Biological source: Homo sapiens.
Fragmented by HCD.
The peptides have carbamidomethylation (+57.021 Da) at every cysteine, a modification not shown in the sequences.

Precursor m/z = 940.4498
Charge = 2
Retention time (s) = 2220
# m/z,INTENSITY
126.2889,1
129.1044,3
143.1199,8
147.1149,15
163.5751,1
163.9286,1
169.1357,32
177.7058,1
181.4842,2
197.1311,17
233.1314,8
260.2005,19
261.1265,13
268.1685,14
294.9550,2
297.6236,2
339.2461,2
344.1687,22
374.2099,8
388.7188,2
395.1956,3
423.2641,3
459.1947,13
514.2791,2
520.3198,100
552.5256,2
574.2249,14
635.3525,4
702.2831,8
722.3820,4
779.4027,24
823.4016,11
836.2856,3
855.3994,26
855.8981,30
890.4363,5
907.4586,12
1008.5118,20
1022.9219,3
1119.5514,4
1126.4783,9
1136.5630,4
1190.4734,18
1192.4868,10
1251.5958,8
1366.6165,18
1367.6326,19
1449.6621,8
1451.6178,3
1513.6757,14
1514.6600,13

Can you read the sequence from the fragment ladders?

From precursor m/z 940.4498 and charge 2+, the neutral mass comes to 1878.885 Da.

In the y series, reading runs from the C-terminus and begins at water plus a proton (19.018):
y1 147.1149: +128.0971 = K
y2 260.2005: +113.0856 = L/I
y3 423.2641: +163.0636 = Y
y4 520.3198: +97.0557 = P
y5 635.3525: +115.0327 = D
y6 722.3820: +87.0295 = S
y7 779.4027: +57.0207 = G
y8 907.4586: +128.0559 = Q
y9 1008.5118: +101.0532 = T
y10 1136.5630: +128.0512 = Q
y11 1251.5958: +115.0328 = D
y12 1366.6165: +115.0207 = D
End of the y ladder to MH+: 513.28 = unidentified residues

Start at 1.007 (a proton) and follow the b series from the N-terminus:
b(n) 268.1685: +267.1612 = unidentified residues
b(n) 514.2791: +246.1106 = a mass that would fit M(+15.99) + V

Sequence with mass gaps: [267.1612][246.1106]DDQTQGSDPYLK. Each L may be isoleucine.

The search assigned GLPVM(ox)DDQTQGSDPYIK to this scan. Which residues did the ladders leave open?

The gap of 267.1612 is GLP, calculated 267.158.
The gap of 246.1106 is VM(ox), calculated 246.104.
Whole peptide: calculated 1878.867 Da, measured 1878.885.

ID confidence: 0.99
Ion assignments:
| m/z | ion |
|---|---|
| 147.1149 | y1 |
| 260.2005 | y2 |
| 423.2641 | y3 |
| 520.3198 | y4 |
| 635.3525 | y5 |
| 722.3820 | y6 |
| 779.4027 | y7 |
| 907.4586 | y8 |
| 1008.5118 | y9 |
| 1136.5630 | y10 |
| 1251.5958 | y11 |
| 1366.6165 | y12 |
| 1513.6757 | y13 |
| 855.3994 | y15++ |
| 268.1685 | b3 |
| 514.2791 | b5 |
| 129.1044 | y1-H2O |
| 890.4363 | y8-NH3 |
| 1119.5514 | y10-NH3 |
| 1449.6621 | y13-CH4SO |
| 823.4016 | y15-CH4SO++ |
| 143.1199 | a2 |
| 169.1357 | int PV-CO |
| 197.1311 | int PV |
| 233.1314 | int PY-CO |
| 261.1265 | int PY |
| 344.1687 | int PVM(ox) |
| 374.2099 | int PYI |
| 459.1947 | int PVM(ox)D |
| 574.2249 | int PVM(ox)DD |
| 702.2831 | int PVM(ox)DDQ |
| 855.8981 | y15++ iso1 |